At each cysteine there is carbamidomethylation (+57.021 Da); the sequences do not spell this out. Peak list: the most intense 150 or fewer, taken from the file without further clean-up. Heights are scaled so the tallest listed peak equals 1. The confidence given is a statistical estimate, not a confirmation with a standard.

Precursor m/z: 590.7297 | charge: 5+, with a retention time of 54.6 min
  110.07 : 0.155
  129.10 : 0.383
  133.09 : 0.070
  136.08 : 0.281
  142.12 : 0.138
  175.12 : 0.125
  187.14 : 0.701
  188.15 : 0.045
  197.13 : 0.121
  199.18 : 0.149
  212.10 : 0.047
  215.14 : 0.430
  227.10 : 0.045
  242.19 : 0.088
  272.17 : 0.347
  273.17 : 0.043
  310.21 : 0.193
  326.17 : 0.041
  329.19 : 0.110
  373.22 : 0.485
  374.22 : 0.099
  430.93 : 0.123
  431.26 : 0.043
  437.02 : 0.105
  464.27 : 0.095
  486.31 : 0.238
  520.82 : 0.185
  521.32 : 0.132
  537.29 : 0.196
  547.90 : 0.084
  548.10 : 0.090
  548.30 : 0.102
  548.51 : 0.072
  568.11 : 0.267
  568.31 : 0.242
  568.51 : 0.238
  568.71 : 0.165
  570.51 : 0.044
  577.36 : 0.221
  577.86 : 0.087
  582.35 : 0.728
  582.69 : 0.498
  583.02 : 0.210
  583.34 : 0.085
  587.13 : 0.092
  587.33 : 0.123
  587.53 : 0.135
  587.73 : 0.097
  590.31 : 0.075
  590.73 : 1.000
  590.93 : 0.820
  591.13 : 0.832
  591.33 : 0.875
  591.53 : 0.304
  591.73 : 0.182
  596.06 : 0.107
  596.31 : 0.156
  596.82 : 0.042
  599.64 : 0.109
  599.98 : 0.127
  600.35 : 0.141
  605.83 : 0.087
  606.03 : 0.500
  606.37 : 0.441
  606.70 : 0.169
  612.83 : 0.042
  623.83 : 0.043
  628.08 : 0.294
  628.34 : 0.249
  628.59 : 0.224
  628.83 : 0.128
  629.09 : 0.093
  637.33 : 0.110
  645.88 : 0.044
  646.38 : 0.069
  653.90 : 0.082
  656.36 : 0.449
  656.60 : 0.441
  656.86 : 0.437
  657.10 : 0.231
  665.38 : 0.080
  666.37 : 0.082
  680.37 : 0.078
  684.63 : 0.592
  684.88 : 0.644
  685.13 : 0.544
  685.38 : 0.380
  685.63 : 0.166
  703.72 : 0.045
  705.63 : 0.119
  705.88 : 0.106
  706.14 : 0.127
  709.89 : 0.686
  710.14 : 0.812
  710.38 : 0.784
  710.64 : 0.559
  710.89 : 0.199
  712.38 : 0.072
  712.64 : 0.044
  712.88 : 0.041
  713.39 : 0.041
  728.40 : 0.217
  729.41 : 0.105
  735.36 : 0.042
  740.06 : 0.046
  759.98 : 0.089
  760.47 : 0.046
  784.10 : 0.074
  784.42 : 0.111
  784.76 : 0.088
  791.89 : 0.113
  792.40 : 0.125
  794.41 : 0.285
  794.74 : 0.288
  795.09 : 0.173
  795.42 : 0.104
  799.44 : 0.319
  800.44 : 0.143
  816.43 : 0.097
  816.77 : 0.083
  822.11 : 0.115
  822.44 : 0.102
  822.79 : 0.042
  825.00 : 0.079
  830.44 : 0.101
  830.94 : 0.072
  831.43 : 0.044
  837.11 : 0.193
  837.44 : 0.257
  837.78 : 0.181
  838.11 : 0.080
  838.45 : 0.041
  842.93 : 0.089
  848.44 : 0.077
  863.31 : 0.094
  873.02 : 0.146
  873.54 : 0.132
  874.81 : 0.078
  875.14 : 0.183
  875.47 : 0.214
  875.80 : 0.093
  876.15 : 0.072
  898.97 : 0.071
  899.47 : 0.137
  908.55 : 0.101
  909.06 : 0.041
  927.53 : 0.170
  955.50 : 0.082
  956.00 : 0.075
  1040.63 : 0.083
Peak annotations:
- 175.12: y1+ +R
- 272.17: y2+ +P
- 373.22: y3+ +T
- 486.31: y4+ +I
- 600.35: y5+ +N
- 728.40: y7+ +GA
- 799.44: y8+ +A
- 927.53: y9+ +K
- 464.27: y9++
- 1040.63: y10+ +L
- 520.82: y10++
- 577.36: y11++ +L
- 645.88: y12++ +H
- 430.93: y12+++
- 740.06: y19+++
- 794.41: y20+++ +Y
- 837.11: y21+++ +K
- 874.81: y22+++ +L
- 547.90: y23^5 +L
- 568.11: y24^5 +T
- 215.14: b2+ +IT
- 830.44: b13++
- 898.97: b14++ +H
- 599.64: b14+++
- 955.50: b15++ +L
- 637.33: b15+++
- 784.10: b20+++
- 822.11: b21+++ +N
- 710.38: y7-H2O+
- 197.13: b2-H2O+
- 310.21: b3-H2O+
- 187.14: a2+
- 587.13: parent-H2O^5
- 587.33: parent-NH3^5
- 590.73: parent^5
- 110.07: Imm-H
- 136.08: Imm-Y
- 188.15: a2+ 13C
- 273.17: y2+ 13C
- 374.22: y3+ 13C
- 431.26: y12+++ 13C
- 521.32: y10++ 13C
- 548.10: y23^5 13C
- 548.30: y23^5 13C2
- 548.51: y23^5 13C3
- 568.31: y24^5 13C
- 568.51: y24^5 13C2
- 568.71: y24^5 13C3
- 577.86: y11++ 13C
- 587.53: parent-NH3^5 13C
- 587.73: parent-NH3^5 13C2
- 590.93: parent^5 13C
- 591.13: parent^5 13C2
- 591.33: parent^5 13C3
- 599.98: b14+++ 13C
- 646.38: y12++ 13C
- 794.74: y20+++ 13C
- 800.44: y8+ 13C
- 822.44: b21+++ 13C
- 830.94: b13++ 13C
- 837.44: y21+++ 13C
- 837.78: y21+++ 13C2
- 838.11: y21+++ 13C3
- 875.14: y22+++ 13C
- 875.47: y22+++ 13C2
- 899.47: b14++ 13C
- 956.00: b15++ 13C
Proposed peptide: ITLLKYFRNYMSEHLLKAGANITPR
ID confidence: very strong
Mods: none
Calculated monoisotopic mass: 2948.6059 Da
Cleavages seen: 17 of 24
Observed mass: 2948.612 Da

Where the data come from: The material is from Homo sapiens. Protein cleavage by trypsin. The data were collected using HCD fragmentation.